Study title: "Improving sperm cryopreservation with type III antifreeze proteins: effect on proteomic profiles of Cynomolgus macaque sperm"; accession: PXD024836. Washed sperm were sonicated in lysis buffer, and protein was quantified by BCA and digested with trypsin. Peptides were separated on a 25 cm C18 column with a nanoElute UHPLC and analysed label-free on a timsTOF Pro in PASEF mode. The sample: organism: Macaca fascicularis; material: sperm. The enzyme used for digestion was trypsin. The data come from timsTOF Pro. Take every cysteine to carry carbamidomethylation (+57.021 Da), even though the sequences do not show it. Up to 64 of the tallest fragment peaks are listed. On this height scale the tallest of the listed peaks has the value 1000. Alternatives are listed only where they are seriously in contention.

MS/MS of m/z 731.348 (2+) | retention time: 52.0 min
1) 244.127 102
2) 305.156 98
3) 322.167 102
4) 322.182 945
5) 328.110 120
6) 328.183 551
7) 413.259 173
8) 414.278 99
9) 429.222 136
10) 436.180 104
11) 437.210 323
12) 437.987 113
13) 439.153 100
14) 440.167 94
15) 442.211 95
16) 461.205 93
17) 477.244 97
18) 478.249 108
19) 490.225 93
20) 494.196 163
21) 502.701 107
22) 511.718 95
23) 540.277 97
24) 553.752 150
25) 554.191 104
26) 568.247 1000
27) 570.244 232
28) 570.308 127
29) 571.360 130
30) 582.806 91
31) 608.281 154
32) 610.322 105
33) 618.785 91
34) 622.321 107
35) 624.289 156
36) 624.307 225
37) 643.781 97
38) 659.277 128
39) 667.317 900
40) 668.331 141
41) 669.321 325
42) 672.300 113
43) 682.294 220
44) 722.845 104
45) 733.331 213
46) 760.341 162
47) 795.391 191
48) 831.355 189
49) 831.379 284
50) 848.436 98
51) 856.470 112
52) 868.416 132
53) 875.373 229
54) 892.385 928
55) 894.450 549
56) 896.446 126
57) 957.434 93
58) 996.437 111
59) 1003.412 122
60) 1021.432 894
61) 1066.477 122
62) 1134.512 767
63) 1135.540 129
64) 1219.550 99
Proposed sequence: VDIIENQ(-nh3)VMDFR 40% or VDIIEN(-nh3)QVMDFR 35%
The doubt is over which residue is modified.
Peaks accounted for, assuming the first:
  568.247 y4
  322.182 y2
  892.385 y7
  667.317 y5
  1021.432 y8
  1134.512 y9
  328.183 b3
  894.450 b8
  437.210 y3
  875.373 y7-NH3
  624.307 y10++
  795.391 b7
  760.341 y6-H2O
  570.308 b5
  1003.412 y8-H2O
  502.701 y8-NH3++
  722.845 parent-NH3++
  305.156 y2-NH3